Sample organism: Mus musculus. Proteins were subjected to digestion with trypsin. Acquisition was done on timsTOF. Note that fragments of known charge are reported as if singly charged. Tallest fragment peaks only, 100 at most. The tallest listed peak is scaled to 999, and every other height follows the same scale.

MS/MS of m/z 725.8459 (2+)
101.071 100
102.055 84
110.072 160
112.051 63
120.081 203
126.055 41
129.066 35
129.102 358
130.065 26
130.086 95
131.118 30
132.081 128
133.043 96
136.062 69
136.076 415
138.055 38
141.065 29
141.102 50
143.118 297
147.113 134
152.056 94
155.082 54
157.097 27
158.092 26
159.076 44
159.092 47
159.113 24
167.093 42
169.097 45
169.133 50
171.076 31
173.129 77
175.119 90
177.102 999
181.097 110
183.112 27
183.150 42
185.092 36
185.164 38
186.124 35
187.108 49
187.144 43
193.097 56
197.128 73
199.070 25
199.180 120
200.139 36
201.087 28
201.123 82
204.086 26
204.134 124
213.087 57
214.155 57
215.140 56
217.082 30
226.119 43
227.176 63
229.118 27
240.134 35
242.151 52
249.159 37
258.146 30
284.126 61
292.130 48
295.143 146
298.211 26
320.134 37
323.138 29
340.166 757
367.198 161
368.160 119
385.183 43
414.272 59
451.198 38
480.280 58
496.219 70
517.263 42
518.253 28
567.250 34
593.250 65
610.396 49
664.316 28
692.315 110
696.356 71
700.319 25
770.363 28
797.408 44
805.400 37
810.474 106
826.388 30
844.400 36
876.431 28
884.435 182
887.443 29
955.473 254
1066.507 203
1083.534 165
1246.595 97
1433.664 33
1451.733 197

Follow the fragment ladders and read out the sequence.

The precursor at m/z 725.8459 with charge 2+ has a neutral mass of 1449.677 Da.

y-ion series, C-terminus onward, starting at 19.018 (water plus a proton):
y1 147.113: +128.095 = K
y2 204.134: +57.021 = G
y3 367.198: +163.064 = Y
y4 480.280: +113.082 = L/I
y6 696.356: +216.076 = a gap that may be D + T, or E + S (this step gives no order)
y7 797.408: +101.052 = T
y8 884.435: +87.027 = S
y9 955.473: +71.038 = A
y10 1083.534: +128.061 = Q
y11 1246.595: +163.061 = Y
From: last y ion; to: whole peptide (MH+); difference: 204.09 = F with the terminal +57.02

b series, N-terminal end first, starting from the mass of a proton (1.007):
b? 368.160: +367.153 = a gap (residues unknown)
b? 496.219: +128.059 = Q

The steps fix [Carbamidomethyl]-FYQAST<216.076>LYGK, where a mass stands for residues that they leave open. L = Leu or Ile.

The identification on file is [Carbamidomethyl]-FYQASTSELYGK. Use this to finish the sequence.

SE accounts for the 216.076 gap (calc. 216.075).
Total: 1449.678 Da calculated, 1449.677 Da from the precursor.

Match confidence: good, 85%
Assigned peaks: {"y1": 147.113, "y2": 204.134, "y3": 367.198, "y4": 480.280, "y6": 696.356, "y7": 797.408, "y8": 884.435, "y9": 955.473, "y10": 1083.534, "y11": 1246.595, "b2": 368.160, "b3": 496.219, "y1-18": 129.102, "y1-17": 130.086, "y2-18": 186.124, "y2-17": 187.108, "y10-17": 1066.507, "a1": 177.102, "a2": 340.166, "internal AS-18": 141.065, "internal AS": 159.076, "internal SE-18": 199.070, "internal SE": 217.082, "internal YQ": 292.130, "imm. Q": 101.071, "imm. E": 102.055, "imm. F": 120.081, "imm. Y": 136.076}